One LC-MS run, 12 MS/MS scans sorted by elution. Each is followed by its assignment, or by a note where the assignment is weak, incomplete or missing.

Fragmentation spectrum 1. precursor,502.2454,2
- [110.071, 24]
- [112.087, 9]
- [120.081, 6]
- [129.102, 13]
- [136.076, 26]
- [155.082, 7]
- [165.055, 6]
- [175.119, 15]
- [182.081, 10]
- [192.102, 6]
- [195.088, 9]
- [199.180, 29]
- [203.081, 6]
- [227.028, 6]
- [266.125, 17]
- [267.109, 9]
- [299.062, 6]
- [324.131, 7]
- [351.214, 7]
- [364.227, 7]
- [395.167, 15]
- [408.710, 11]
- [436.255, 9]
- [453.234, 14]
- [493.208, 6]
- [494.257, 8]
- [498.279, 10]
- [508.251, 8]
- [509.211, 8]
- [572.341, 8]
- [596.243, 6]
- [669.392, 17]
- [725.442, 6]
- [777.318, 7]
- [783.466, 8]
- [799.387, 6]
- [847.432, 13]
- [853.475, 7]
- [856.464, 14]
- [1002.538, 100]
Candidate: ILAGHENSY (tentative, 50%)
Fragment assignments: y1 182.081, y7 777.318, a2 199.180, immonium H 110.071, immonium Y 136.076

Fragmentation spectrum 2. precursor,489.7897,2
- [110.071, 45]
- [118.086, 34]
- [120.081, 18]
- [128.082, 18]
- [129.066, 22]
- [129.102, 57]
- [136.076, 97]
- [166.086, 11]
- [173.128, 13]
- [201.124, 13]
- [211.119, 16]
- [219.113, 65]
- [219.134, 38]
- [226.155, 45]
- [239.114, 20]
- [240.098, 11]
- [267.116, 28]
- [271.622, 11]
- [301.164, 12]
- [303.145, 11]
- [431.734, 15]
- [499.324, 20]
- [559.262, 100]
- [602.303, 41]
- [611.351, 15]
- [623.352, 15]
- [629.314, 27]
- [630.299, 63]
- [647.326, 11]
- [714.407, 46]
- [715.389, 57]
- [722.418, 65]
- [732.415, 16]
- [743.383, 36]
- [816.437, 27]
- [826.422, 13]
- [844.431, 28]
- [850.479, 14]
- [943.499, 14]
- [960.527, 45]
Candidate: KPAAAGAPPAK (speculative, 30%); KPAAKDVHL (speculative, 5%)
More than one sequence is compatible with the scan.
Fragment assignments (first sequence): y7 611.351, y10 850.479, b2 226.155, y1-H2O 129.102, y2-NH3 201.124

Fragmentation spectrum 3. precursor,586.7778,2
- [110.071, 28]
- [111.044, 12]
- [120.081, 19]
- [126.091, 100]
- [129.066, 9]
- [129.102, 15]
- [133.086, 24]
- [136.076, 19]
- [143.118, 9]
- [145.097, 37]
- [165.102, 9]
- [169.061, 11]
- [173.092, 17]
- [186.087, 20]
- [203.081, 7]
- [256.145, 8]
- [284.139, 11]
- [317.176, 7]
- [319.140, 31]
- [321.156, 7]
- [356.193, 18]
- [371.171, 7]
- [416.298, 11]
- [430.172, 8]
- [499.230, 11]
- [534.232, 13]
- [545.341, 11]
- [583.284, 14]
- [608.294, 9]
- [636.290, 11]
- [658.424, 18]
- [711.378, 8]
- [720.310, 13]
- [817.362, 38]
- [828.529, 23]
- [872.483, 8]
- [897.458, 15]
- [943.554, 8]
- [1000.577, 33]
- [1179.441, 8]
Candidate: unidentified
A peptide near this m/z would explain some peaks: TAGDGLIELRK/2 at m/z 586.84, with b2 173.092, y3 416.298, y4 545.341, y5 658.424, y7 828.529, y8 943.554, y9 1000.577

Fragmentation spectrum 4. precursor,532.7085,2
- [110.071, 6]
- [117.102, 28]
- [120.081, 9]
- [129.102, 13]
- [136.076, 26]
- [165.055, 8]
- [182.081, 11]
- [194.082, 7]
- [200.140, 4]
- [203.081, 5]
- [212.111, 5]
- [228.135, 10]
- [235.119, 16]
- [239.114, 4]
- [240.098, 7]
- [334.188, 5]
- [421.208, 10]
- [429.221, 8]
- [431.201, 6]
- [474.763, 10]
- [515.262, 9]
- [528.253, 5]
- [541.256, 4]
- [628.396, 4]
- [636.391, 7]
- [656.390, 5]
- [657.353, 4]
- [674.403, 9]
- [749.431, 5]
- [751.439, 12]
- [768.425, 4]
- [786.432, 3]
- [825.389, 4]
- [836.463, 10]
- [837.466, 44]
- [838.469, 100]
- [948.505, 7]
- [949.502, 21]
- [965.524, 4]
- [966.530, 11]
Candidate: unidentified

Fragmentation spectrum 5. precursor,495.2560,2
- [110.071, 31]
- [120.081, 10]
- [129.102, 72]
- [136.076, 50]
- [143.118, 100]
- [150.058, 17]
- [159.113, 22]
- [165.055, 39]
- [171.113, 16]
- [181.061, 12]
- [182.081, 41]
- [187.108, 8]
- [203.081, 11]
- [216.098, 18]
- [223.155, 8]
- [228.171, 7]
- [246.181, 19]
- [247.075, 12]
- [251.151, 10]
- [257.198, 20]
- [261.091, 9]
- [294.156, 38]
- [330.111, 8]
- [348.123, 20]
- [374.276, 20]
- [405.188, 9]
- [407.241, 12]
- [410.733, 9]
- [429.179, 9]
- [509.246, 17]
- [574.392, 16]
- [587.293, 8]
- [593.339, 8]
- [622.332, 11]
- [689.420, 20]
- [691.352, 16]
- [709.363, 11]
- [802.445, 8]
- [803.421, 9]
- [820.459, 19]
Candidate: SQGVHISVY (good, 90%)
Molecular formula: C44H68N12O14
Mass error: -0.4 ppm
Share of listed intensity explained: 31%
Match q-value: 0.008
Source protein: U4/U6 small nuclear ribonucleoprotein Prp3 (PRPF3, O43395)
Species: Homo sapiens
Order not fixed by the main ion series: S1-Q2, G3-H5
Fragment assignments: y1 182.081, b2 216.098, b5 509.246, b6 622.332, b7 709.363, b7-H2O 691.352, int. GVH 294.156, int. GVHI 407.241, immonium H 110.071, immonium Y 136.076
Apparently also in the isolation window: GLMDTVKKV/2 at m/z 495.79, with b2 171.113, y2 246.181, y3 374.276, y5 574.392, y6 689.420, y7 820.459

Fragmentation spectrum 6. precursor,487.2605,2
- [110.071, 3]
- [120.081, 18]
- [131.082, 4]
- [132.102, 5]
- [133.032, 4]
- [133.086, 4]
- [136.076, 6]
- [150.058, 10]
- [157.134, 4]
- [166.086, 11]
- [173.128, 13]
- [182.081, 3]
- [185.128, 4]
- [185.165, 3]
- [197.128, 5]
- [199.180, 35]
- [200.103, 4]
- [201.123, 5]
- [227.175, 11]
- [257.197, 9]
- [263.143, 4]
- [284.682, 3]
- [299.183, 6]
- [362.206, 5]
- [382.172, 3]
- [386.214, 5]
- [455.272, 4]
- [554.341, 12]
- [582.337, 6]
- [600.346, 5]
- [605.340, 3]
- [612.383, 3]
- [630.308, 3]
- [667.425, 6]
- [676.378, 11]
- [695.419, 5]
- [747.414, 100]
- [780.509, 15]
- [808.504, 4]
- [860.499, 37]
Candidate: no confident match
A peptide near this m/z would explain some peaks: ILAARSPVF/2 at m/z 487.29, with y1 166.086, b2 227.175, y3 362.206, y5 605.340, b6 612.383, y6 676.378, y7 747.414, b8 808.504, y8 860.499

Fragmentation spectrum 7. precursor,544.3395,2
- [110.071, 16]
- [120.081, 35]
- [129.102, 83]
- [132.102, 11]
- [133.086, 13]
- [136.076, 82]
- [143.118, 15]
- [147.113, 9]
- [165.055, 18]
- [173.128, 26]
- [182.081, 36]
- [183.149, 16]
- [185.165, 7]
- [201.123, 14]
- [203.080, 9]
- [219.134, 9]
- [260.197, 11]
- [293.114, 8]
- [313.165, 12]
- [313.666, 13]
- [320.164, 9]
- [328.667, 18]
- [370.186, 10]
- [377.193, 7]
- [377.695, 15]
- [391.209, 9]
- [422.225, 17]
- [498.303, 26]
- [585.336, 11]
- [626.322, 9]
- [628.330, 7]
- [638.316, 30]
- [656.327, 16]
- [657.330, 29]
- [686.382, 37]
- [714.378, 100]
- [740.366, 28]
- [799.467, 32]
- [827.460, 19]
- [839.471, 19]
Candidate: none found

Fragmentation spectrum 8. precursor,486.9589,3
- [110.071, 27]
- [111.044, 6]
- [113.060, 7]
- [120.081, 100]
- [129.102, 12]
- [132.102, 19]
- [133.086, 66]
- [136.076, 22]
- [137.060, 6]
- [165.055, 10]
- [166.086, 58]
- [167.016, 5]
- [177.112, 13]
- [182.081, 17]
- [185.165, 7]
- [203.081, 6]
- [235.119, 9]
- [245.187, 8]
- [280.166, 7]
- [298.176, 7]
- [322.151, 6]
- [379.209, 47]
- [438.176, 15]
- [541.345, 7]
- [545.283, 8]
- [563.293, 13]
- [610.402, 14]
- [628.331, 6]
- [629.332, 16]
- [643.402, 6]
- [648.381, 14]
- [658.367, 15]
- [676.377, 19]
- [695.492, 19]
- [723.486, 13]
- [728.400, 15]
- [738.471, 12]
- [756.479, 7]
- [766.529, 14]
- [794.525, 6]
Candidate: unknown

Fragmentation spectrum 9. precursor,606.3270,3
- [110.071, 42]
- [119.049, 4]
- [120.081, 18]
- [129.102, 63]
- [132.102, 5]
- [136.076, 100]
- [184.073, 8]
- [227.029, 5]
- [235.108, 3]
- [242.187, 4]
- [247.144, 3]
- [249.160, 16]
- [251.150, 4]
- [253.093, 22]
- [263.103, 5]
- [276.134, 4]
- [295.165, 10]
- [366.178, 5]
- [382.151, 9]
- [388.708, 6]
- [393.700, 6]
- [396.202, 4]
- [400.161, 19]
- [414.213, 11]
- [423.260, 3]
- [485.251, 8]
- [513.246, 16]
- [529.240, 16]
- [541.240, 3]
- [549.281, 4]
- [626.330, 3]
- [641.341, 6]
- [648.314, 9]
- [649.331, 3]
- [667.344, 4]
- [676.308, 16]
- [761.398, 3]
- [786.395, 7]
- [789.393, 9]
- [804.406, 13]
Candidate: unknown
A peptide near this m/z would explain some peaks: YLHDFLKYL/2 at m/z 606.33, with y1 132.102, y2 295.165, b3 414.213, y3 423.260, b4 529.240, b5 676.308, b6 789.393

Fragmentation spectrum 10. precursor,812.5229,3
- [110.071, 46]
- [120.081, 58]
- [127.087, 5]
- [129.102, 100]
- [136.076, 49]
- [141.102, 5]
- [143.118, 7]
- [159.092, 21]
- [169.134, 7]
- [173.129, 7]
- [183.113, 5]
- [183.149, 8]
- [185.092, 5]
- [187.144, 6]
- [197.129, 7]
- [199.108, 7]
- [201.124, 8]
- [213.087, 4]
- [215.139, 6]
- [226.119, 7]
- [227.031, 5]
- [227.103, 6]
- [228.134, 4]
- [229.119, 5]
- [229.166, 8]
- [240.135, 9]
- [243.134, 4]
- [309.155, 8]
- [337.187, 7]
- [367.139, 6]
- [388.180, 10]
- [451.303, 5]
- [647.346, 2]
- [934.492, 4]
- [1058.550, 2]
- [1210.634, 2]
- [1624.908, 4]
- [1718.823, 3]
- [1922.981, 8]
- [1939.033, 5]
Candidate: no peptide assigned

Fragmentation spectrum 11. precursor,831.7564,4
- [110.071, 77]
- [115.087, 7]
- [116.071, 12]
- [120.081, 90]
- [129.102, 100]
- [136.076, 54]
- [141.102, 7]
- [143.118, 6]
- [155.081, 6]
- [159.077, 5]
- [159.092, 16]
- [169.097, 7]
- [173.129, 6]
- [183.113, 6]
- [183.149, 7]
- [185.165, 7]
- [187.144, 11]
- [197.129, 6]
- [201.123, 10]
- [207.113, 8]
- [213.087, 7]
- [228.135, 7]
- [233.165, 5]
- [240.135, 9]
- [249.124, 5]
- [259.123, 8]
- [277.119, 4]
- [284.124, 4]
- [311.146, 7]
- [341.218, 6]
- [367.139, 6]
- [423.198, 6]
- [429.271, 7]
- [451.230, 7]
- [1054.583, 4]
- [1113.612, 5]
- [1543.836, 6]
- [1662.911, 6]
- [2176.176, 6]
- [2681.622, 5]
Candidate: no peptide assigned

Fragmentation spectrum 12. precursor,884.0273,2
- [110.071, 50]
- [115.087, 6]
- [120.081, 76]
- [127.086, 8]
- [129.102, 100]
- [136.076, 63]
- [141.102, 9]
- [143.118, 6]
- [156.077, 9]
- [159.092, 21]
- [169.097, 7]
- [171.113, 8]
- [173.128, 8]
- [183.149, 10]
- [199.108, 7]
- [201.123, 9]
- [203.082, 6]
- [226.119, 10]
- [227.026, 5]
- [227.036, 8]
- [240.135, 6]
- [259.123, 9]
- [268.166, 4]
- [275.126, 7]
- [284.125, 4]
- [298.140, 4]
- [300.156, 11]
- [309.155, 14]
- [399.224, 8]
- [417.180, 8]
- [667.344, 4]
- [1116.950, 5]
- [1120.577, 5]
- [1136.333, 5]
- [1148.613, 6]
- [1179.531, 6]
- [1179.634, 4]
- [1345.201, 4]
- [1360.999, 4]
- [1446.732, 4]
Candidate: none found

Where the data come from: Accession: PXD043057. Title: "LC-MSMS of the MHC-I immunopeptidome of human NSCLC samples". The material is from Homo sapiens. Enzyme: none (no digestion step). Tandem mass spectra were obtained on orbitrap.